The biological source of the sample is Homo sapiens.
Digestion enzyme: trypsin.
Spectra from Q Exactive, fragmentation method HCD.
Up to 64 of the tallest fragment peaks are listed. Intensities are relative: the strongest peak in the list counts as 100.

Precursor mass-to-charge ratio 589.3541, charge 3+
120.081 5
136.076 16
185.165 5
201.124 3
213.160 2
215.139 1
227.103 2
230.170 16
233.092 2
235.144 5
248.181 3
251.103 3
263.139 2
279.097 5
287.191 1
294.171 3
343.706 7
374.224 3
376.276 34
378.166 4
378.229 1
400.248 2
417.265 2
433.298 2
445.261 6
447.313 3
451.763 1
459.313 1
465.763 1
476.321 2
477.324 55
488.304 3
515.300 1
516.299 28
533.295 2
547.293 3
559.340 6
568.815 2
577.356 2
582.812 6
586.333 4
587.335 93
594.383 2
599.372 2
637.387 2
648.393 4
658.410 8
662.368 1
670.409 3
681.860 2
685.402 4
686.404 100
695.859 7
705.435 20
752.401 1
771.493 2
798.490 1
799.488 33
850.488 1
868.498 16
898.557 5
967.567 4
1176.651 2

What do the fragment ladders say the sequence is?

The precursor's neutral mass is 1765.040 Da, given m/z 589.3541 and charge 3+.

Reading the y ions from the C-terminus, with water plus a proton (19.018) as the start:
y1 376.276: +357.258 = K(+229.16)
y2 477.324: +101.048 = T
y4 705.435: +228.111 = a gap (could be D + L/I, or E + V, or M + P, in either order)
y5 868.498: +163.063 = Y
y6 967.567: +99.069 = V
Beyond the last y ion, up to the whole peptide (MH+): 798.48 = a gap of unknown composition

The b ladder begins at 1.007 (a proton) and is read from the N-terminus:
b1 287.191: +286.184 = G with the terminal +229.16
b2 374.224: +87.033 = S
b3 445.261: +71.037 = A
b4 516.299: +71.038 = A
b5 587.335: +71.036 = A
b6 686.404: +99.069 = V
b7 799.488: +113.084 = L/I
b8 898.557: +99.069 = V
b10 1176.651: +278.094 = a gap (could be D + Y, or F + M, or M + M(+15.99), in either order)
Last b ion to MH+ minus water: 571.39 = a gap of unknown composition

From b 1176.651, y 705.435 and the neutral mass: 115.03 = D
From b 1176.651, y 477.324 and the neutral mass: 113.08 = L/I

The match is the peptide (tmt)-GSAAAVIVYDITK(tmt). Its calculated mass is 1765.039 Da. These steps cannot tell L from I.

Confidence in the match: almost certain, 99%
Fragment annotation:
376.28 → y1+
477.32 → y2+
705.44 → y4+
868.50 → y5+
967.57 → y6+
287.19 → b1+
374.22 → b2+
445.26 → b3+
516.30 → b4+
587.34 → b5+
686.40 → b6+
799.49 → b7+
898.56 → b8+
1176.65 → b10+
459.31 → y2-H2O+
850.49 → y5-H2O+
417.27 → a3+
488.30 → a4+
559.34 → a5+
658.41 → a6+
771.49 → a7+
185.17 → internal VI-CO
213.16 → internal VI
215.14 → internal IT
235.14 → internal VY-CO
251.10 → internal YD-CO
263.14 → internal VY
279.10 → internal YD
378.17 → internal VYD
136.08 → immonium Y
230.17 → intact tag